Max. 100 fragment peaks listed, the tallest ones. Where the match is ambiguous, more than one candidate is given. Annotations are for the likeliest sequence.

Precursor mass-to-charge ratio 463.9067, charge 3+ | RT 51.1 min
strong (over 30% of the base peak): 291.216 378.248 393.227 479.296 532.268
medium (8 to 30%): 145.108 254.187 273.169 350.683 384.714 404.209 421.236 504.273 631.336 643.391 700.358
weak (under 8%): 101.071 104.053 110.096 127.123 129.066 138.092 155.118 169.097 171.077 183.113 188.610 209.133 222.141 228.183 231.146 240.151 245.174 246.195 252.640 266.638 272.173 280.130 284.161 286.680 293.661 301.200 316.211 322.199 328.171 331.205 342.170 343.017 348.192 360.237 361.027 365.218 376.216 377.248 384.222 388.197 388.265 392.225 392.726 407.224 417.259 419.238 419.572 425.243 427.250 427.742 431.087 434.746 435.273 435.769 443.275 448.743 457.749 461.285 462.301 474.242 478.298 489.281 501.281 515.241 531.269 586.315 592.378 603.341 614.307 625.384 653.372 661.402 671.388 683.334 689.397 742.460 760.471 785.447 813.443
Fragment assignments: y3 at 479.30 | y2 at 378.25 | b3 at 532.27 | y1 at 291.22 | b2 at 404.21 | b1 at 273.17 | b5-H3PO4 at 700.36 | b4 at 631.34 | a3 at 504.27 | whole tag at 145.11 | y2-H2O at 360.24 | y3-H2O at 461.29 | y5-H3PO4^2 at 331.21 | y5-H3PO4 at 661.40 | b4-NH3 at 614.31 | a4 at 603.34 | y6-H3PO4 at 760.47 | b6-H3PO4 at 813.44 | y3^2 at 240.15 | y4 at 592.38 | b3-NH3 at 515.24 | a1 at 245.17 | a2 at 376.22 | immonium Q at 101.07 | y3-H2O^2 at 231.15 | immonium M at 104.05
What it could be:
#1 (itraq4)-QMQVS(ph)LTSK(itraq4), 99%
Formula: C50[13C]6H101N14[15N]2O20PS | Monoisotopic mass: 1388.6978 Da | Error: +0.3 ppm | Cleavages seen: 8 of 8 | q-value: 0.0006 | Protein: Proteinase-activated receptor 2 (F2RL1, P55085) | Protein positions: 369-377 | Observed mass: 1388.698 Da | Order taken from the database: none

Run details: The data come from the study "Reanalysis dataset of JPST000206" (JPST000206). The sample comes from Homo sapiens. IMAC phosphopeptide enrichment, iTRAQ labelling (metastatic 116/117, parent 114/115), SCX fractionation, reversed-phase LC-MS/MS on LTQ Orbitrap Velos with HCD or CID fragmentation. Conditions of this sample: strain: HCT116; material: cells; extract: IMAC phosphopeptide enrichment; itraq mix: metastatic clone (116, 117) and non-metastatic parent clone (114, 115). Proteins were cut into peptides with trypsin. What were the spectra measured on? LTQ Orbitrap Velos.